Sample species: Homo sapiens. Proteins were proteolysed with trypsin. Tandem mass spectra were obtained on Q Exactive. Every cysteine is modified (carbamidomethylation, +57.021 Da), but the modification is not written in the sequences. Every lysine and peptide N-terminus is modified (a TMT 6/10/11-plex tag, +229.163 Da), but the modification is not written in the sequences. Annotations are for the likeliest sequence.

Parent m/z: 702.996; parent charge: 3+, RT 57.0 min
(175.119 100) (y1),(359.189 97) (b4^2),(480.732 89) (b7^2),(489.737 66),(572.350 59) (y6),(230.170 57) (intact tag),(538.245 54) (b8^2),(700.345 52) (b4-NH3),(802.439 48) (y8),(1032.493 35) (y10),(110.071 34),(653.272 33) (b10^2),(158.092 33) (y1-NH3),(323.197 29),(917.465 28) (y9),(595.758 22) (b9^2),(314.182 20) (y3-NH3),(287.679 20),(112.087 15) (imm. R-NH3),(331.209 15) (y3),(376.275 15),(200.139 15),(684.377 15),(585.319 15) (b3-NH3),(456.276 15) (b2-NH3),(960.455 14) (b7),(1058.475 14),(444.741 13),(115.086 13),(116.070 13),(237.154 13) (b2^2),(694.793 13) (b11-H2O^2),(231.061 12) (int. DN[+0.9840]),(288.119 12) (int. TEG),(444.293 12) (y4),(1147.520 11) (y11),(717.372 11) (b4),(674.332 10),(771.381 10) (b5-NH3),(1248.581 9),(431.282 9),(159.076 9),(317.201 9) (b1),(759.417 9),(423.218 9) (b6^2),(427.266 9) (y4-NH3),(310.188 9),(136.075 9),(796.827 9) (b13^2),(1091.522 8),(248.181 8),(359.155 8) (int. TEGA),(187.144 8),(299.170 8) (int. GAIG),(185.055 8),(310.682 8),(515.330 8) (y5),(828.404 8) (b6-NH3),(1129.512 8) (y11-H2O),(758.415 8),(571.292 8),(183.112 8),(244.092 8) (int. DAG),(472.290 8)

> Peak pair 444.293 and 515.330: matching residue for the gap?
Observed 71.037, residue mass 71.037, matched to alanine (A).

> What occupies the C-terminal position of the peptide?
Arginine (R).

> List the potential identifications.
SREDAGDN[+0.9840]DDTEGAIGVR, 99%

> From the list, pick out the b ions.
b1, b2, b4, b6, b7, b8, b9, b10 and b13.